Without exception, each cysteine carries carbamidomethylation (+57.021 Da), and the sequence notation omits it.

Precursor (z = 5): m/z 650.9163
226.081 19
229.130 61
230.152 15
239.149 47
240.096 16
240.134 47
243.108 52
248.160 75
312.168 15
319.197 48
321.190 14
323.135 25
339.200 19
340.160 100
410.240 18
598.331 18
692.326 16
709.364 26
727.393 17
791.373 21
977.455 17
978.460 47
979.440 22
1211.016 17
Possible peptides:
- QKVANGQQPNQPSASNMKEVHWDDEIATK	tentative, 60%
Neutral mass: 3249.545 Da
Explained peaks: internal-QPN (340.160) | y2 (248.160) | internal-NQ (243.108) | y3 (319.197) | b2-NH3 (240.134) | b2-H2O (239.149) | b7-NH3 (709.364) | y7 (791.373) | b3-NH3 (339.200) | b6 (598.331) | b4-NH3 (410.240) | y8 (977.455) | y2-H2O (230.152)

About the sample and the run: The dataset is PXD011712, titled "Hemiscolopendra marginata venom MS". Origin (species): Hemiscolopendra marginata. Sample conditions: material: whole venom; treatment: spiked with E. coli protein standards. Protease: trypsin. Acquisition instrument: Q Exactive.